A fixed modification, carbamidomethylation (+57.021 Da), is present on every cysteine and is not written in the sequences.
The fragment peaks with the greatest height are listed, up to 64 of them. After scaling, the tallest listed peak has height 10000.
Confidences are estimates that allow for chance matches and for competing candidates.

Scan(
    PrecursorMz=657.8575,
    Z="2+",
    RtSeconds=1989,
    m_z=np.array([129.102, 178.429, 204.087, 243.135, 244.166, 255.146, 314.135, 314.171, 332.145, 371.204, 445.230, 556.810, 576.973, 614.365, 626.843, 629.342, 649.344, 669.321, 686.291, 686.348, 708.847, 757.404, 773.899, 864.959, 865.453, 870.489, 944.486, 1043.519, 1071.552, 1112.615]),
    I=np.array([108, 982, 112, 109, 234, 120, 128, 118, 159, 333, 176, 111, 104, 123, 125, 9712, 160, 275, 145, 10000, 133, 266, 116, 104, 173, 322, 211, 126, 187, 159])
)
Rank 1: TTEIIKCPQPK (strong)
Modifications: only the fixed ones
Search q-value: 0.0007
From protein: Complement C1r subcomponent (C1R, P00736)
Protein positions: 303-313
Protein's organism: Homo sapiens
Precursor neutral mass: 1313.700 Da
Termini: one end was not made by the enzyme
Identified fragments: 129.102 -> y1-H2O, 244.166 -> y2, 314.135 -> b3-H2O, 332.145 -> b3, 445.230 -> b4, 556.810 -> y9(2+), 649.344 -> precursor-NH3(2+), 757.404 -> y6, 870.489 -> y7, 1071.552 -> b9, 1112.615 -> y9

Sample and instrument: Sample species: Homo sapiens. The sample: material: synovial fluid, immunoprecipitated; clinical group: rheumatoid arthritis. The enzyme used for digestion was trypsin. Which instrument and fragmentation? Orbitrap Fusion Lumos and HCD.